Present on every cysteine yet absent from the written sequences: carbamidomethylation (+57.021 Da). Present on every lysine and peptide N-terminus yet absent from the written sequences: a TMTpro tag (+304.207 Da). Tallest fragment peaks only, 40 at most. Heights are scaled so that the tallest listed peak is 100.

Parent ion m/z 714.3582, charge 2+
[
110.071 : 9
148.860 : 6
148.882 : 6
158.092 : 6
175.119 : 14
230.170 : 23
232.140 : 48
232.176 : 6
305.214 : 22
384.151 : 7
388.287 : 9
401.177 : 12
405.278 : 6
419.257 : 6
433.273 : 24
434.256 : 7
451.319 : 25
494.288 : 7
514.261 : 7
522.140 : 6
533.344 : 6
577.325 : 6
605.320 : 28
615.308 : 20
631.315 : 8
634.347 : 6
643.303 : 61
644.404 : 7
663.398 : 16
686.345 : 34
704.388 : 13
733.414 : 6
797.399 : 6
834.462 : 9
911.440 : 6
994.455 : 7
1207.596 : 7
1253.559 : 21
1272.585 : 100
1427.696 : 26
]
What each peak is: 175.119 [y1 +R] | 232.140 [y2 +G] | 631.315 [y6] | 994.455 [y9 +YAE] | 434.256 [b1 +E] | 797.399 [b4 +YAE] | 911.440 [b5 +N] | 158.092 [y1-NH3] | 1427.696 [parent] | 305.214 [intact tag]
Possible sequences: {"EYAENIGDGR": "firm"}
Formula: C54[13C]7H95N15[15N]2O22 | Precursor mass error: +0.4 ppm | Share of listed intensity explained: 23% | Backbone bonds with an ion: 5 of 9 | Protein: Beta-catenin-like protein 1 (Ctnnbl1, Q9CWL8) | Precursor neutral mass: 1426.702 Da | Order taken from the database: Y2-E4, I6-D8

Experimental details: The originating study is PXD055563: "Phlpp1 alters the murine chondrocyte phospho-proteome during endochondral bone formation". organism=Mus musculus. Sample conditions: material: chondrocytes; extract: total protein (unenriched); fraction: 09. Proteolysis: trypsin. Mass spectrometer: Orbitrap Fusion Lumos.